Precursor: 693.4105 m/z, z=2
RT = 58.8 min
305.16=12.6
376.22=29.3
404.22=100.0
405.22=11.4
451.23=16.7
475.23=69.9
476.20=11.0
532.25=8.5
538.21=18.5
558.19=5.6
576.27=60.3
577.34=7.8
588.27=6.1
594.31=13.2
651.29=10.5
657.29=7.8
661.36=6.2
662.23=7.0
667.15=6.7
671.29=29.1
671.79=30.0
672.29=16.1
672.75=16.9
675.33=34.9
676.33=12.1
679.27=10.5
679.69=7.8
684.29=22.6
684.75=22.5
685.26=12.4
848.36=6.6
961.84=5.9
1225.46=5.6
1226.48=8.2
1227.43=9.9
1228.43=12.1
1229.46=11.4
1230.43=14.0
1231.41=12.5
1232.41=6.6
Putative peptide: (+304.21)-ATEEISK(+304.21)
Reliability: 90%
Close rivals: nothing close
Modifications: a TMTpro tag on the N-terminus and a TMTpro tag on K7
Bonds covered: 4 of 6
Observed mass: 1384.806 Da
Order not fixed by the main ion series: T2-E4
Ion assignments:
| m/z | ion |
|---|---|
| 451.23 | y1 |
| 538.21 | y2 |
| 651.29 | y3 |
| 376.22 | b1 |
| 848.36 | b5 |
| 588.27 | b3-H2O |
| 684.29 | parent-H2O^2+ |

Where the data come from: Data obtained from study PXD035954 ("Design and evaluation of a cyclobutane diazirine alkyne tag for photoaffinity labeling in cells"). Source organism: Homo sapiens. Proteins were digested with trypsin. Fragmentation by CID; spectra measured on Orbitrap Fusion Lumos. Fragment tolerance: 0.5 m/z.